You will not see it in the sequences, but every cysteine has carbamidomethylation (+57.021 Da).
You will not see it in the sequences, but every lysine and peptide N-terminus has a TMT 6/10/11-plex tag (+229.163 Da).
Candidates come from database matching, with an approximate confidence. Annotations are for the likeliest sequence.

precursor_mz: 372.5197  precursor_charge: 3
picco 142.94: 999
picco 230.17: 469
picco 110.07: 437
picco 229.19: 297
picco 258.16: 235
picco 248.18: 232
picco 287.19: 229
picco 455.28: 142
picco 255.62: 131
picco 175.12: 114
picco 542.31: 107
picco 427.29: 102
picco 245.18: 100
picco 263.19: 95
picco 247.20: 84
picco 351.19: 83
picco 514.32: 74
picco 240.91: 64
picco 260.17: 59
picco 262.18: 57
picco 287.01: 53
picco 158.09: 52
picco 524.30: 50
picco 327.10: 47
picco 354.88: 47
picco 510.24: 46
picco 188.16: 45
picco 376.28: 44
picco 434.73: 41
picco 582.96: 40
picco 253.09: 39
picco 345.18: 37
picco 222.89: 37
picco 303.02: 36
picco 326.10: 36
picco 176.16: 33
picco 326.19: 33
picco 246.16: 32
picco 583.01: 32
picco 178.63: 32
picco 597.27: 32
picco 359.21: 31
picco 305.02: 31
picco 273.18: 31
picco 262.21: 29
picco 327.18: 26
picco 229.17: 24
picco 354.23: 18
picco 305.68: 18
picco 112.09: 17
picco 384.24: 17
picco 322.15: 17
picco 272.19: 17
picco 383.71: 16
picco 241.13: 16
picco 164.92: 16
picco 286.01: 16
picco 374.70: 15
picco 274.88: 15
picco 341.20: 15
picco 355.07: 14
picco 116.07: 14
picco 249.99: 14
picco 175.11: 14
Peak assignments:
| m/z | ion |
|---|---|
| 110.07 | imm(H) |
| 112.09 | imm(R-NH3) |
| 158.09 | y1-NH3 |
| 175.12 | y1 |
| 230.17 | tag ion |
| 258.16 | y2-CH4SO |
| 287.19 | b1 |
| 322.15 | y2 |
| 351.19 | precursor-CH4SO³⁺ |
| 384.24 | b2 |
| 427.29 | a3 |
| 455.28 | b3 |
| 510.24 | y4-CH4SO |
| 514.32 | a4 |
| 524.30 | b4-H2O |
| 542.31 | b4 |
| 597.27 | y5-CH4SO |
Interpretation: GPASHDM[Oxidation]R (confidence 0.98)
PTMs: oxidation on M7 | Formula: C42[13C]4H75N14[15N]O15S | Calculated monoisotopic mass: 1114.5392 Da | Explained intensity: 41% | Cleavages seen: 6 of 7 | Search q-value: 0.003 | Protein: Cleavage stimulation factor subunit 2 tau variant (Cstf2t, Q8C7E9) | Residues: 383-390

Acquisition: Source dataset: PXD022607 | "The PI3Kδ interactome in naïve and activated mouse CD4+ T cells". Biological source: Mus musculus. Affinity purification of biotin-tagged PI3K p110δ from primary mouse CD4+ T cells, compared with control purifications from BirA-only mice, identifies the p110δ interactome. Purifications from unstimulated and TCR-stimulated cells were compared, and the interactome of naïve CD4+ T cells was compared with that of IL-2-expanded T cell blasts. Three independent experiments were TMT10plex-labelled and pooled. Sample details: material: CD4+ T cell blasts; extract: streptavidin affinity purification; mixed: p110δ-AviTag vs control pull-down, unstimulated vs TCR-stimulated. Digestion of the proteins employed trypsin. Instrument = Q Exactive Plus; fragmentation = HCD.